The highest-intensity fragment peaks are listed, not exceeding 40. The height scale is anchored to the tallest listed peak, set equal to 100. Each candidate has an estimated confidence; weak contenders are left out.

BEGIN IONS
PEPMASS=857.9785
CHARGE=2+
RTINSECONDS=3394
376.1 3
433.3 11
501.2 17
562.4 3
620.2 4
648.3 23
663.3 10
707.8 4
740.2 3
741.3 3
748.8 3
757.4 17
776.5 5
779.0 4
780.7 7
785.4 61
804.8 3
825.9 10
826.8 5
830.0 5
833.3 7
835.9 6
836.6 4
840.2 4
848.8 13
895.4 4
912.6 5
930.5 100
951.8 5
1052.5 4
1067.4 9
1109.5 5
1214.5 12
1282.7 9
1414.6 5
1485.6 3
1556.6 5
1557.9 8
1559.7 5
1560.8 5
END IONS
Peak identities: {"y1 +K(tmt)": 376.1, "y2 +G": 433.3, "y3 +E": 562.4, "y4 +T": 663.3, "y5 +L": 776.5, "y6 +G": 833.3, "y7 +P": 930.5, "y8 +H": 1067.4, "y9 +F": 1214.5, "y11 +AE": 1414.6, "y11^2+": 707.8, "b3 +(tmt)-AAE": 501.2, "b4 +F": 648.3, "b5 +H": 785.4, "b8 +PGL": 1052.5, "b10 +TE": 1282.7, "y7-H2O": 912.6, "a4": 620.2, "a5": 757.4, "p-H2O^2+": 848.8}
First choice: (tmt)-AAEFHPGLTEGK(tmt)
P(correct): 99%
Modifications: a TMT 6/10/11-plex tag on the N-terminus and a TMT 6/10/11-plex tag on K12
Intensity explained: 77%
Bonds covered: 10 of 11
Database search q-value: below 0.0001
Stretches of unproven order: A2-E3

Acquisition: Organism(s): Mus musculus. Hippocampus lysis, trypsin digestion, TMT 10-plex labelling, pooling, C18 cleanup, sequential TiO2/Fe-NTA phosphoenrichment (flow-through for total proteome), high-pH reversed-phase fractionation; DDA on Orbitrap Eclipse with HCD MS2 or SPS MS3. Recorded for this sample: strain: C57BL/6J background; material: hippocampus; time: postnatal day 20; extract: total proteome (phospho-enrichment flow-through), high-pH reversed-phase fraction; tmt mix: 5 control and 5 Ndr1/2 double knockout hippocampi; fraction: high-pH fraction 4. Proteins were proteolysed with trypsin. The fragmentation method was CID, and the measurements were made on Orbitrap Eclipse. Low-resolution MS/MS; allow 0.5 m/z on fragment masses.